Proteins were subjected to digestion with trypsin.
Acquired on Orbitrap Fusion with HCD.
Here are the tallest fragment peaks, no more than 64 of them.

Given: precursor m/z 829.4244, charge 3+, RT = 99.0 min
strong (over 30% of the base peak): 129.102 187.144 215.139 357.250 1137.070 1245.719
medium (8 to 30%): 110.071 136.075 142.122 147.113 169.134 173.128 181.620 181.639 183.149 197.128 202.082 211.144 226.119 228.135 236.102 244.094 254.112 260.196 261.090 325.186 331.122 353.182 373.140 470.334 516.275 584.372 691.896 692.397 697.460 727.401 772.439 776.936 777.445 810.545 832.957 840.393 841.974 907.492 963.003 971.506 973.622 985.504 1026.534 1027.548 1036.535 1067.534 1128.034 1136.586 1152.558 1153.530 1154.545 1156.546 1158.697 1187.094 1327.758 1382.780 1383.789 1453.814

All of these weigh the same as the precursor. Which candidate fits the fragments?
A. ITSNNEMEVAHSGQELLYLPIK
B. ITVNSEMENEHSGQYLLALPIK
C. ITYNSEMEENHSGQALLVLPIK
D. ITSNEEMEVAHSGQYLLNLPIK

Choice D (ITSNEEMEVAHSGQYLLNLPIK).

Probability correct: 0.99
Peak labels: 110.071 = imm H, 129.102 = y1-18, 136.075 = imm Y, 147.113 = y1, 183.149 = internal-LP-28, 187.144 = a2, 197.128 = b2-18, 202.082 = internal-SN, 211.144 = internal-LP, 215.139 = b2, 228.135 = internal-LN, 244.094 = internal-NE, 260.196 = y2, 261.090 = internal-EM, 325.186 = internal-NLP, 331.122 = internal-SNE, 357.250 = y3, 470.334 = y4, 584.372 = y5, 691.896 = y12^2, 692.397 = y12^2 isotope, 697.460 = y6, 727.401 = y13^2, 776.936 = y14^2, 810.545 = y7, 832.957 = y15-17^2, 963.003 = y17-17^2, 971.506 = y17^2, 973.622 = y8, 1158.697 = y10, 1187.094 = y21^2, 1245.719 = y11, 1382.780 = y12, 1383.789 = y12 isotope, 1453.814 = y13